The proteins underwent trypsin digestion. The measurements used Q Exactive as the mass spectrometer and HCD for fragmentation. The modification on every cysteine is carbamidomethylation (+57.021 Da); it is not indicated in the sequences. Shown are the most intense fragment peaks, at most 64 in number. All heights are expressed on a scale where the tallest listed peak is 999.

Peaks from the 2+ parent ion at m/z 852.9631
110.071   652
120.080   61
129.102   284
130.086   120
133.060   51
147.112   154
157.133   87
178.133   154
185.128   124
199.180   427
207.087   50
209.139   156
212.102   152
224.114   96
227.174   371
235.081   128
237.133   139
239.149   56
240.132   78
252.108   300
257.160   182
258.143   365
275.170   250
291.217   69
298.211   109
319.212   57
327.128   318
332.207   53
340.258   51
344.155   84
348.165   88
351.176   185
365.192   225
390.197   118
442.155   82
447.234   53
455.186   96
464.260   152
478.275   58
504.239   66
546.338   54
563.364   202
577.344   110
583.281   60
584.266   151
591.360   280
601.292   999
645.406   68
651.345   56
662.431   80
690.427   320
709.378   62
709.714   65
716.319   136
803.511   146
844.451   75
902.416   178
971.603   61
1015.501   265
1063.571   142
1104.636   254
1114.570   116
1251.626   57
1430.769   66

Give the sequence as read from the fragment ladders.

Precursor: m/z 852.9631; charge: 2+; neutral mass: 1703.912 Da.

The y-ion series, read from the C-terminus, with a start of 19.018 (water plus a proton):
y1 147.112: +128.094 = K
y2 275.170: +128.058 = Q
y3 390.197: +115.027 = D
y4 504.239: +114.042 = N
y5 601.292: +97.053 = P
y6 716.319: +115.027 = D
y? 902.416: +186.097 = a gap that could be W, or S + V
y? 1015.501: +113.085 = L/I
y? 1114.570: +99.069 = V
y? 1251.626: +137.056 = H
From the last y ion to the whole peptide (MH+): 453.29 = a gap of unknown composition

We read the b series from the N-terminus, starting from a proton (1.007):
b2 227.174: +226.167 = tentatively L/I + L/I
b3 340.258: +113.084 = L/I
b5 591.360: +251.102 = a gap that could be H + N
b6 690.427: +99.067 = V
b7 803.511: +113.084 = L/I
b? 1104.636: +301.125 = a gap that could be D + W
b? 1430.769: +326.133 = tentatively Y + Y
Step from the last b ion to MH+ less water: 256.14 = a gap that could be K + Q

Across the two ladders, b 340.258 to the complement of y 1251.626: 114.04 = N

That gives <gap 226.167>LNHVL<gap 186.097>DPNDQK; these steps do not settle the rest. L stands for leucine or isoleucine, which have the same mass.

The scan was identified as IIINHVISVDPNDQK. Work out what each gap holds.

226.167 = II (calculated 226.168)
186.097 = SV (calculated 186.100)
Total: 1703.921 Da calculated, 1703.912 Da from the precursor.

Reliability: firm, 99%
Ion assignments: 110.071 (immonium H), 129.102 (y1-H2O), 130.086 (y1-NH3), 147.112 (y1), 199.180 (a2), 209.139 (internal HV-CO), 212.102 (internal PN), 224.114 (internal NH-CO), 227.174 (b2), 237.133 (internal HV), 252.108 (internal NH), 257.160 (y2-H2O), 258.143 (y2-NH3), 275.170 (y2), 327.128 (internal DPN), 340.258 (b3), 351.176 (internal NHV), 365.192 (internal INH), 390.197 (y3), 442.155 (internal DPND), 455.186 (internal PNDQ), 464.260 (internal INHV), 478.275 (internal IINH), 504.239 (y4), 563.364 (a5), 583.281 (y5-H2O), 584.266 (y5-NH3), 591.360 (b5), 601.292 (y5), 662.431 (a6), 690.427 (b6), 716.319 (y6), 803.511 (b7), 844.451 (prec-NH3^2), 902.416 (y8), 971.603 (b9-H2O), 1015.501 (y9), 1104.636 (b10), 1114.570 (y10), 1251.626 (y11), 1430.769 (b13)